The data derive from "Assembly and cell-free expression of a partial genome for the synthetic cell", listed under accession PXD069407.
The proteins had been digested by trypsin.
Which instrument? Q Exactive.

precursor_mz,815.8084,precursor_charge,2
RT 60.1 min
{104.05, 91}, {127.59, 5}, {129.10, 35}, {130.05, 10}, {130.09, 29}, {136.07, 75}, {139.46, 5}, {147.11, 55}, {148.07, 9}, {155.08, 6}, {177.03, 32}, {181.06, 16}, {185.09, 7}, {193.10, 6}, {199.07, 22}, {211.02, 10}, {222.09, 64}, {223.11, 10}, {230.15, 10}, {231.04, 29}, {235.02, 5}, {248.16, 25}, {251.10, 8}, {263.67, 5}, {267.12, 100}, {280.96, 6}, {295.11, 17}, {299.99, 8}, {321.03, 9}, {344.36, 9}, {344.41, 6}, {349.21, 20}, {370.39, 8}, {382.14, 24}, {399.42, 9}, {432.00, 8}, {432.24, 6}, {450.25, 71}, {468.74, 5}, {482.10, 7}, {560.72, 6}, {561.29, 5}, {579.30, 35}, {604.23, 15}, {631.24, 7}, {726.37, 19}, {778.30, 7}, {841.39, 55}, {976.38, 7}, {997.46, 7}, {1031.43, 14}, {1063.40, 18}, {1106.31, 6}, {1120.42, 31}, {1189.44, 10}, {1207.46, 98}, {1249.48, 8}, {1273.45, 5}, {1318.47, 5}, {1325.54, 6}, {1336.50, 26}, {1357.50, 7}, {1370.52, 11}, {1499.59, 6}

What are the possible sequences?
MYSC(gsh)DFETTTK
Assignment confidence: highly likely

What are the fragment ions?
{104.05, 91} imm(M), {127.59, 5} ?, {129.10, 35} y1-H2O, {130.05, 10} ?, {130.09, 29} y1-NH3, {136.07, 75} imm(Y), {139.46, 5} ?, {147.11, 55} y1, {148.07, 9} ?, {155.08, 6} ?, {177.03, 32} ?, {181.06, 16} ?, {185.09, 7} ?, {193.10, 6} ?, {199.07, 22} ?, {211.02, 10} ?, {222.09, 64} ?, {223.11, 10} int. YS-CO, {230.15, 10} y2-H2O, {231.04, 29} ?, {235.02, 5} ?, {248.16, 25} y2, {251.10, 8} int. YS, {263.67, 5} ?, {267.12, 100} a2, {280.96, 6} ?, {295.11, 17} b2, {299.99, 8} ?, {321.03, 9} ?, {344.36, 9} ?, {344.41, 6} ?, {349.21, 20} y3, {370.39, 8} ?, {382.14, 24} b3, {399.42, 9} ?, {432.00, 8} ?, {432.24, 6} y4-H2O, {450.25, 71} y4, {468.74, 5} ?, {482.10, 7} ?, {560.72, 6} ?, {561.29, 5} y5-H2O, {579.30, 35} y5, {604.23, 15} ?, {631.24, 7} ?, {726.37, 19} y6, {778.30, 7} ?, {841.39, 55} y7, {976.38, 7} ?, {997.46, 7} ?, {1031.43, 14} ?, {1063.40, 18} ?, {1106.31, 6} ?, {1120.42, 31} ?, {1189.44, 10} ?, {1207.46, 98} ?, {1249.48, 8} y8, {1273.45, 5} ?, {1318.47, 5} y9-H2O, {1325.54, 6} ?, {1336.50, 26} y9, {1357.50, 7} ?, {1370.52, 11} ?, {1499.59, 6} y10

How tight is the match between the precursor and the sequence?
By calculation the m/z is 815.8071, which means an error of +1.6 ppm.

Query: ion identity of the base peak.
At m/z 267.12 the ion is a2, which denotes the first 2 residues (MY), charge 1+, minus CO.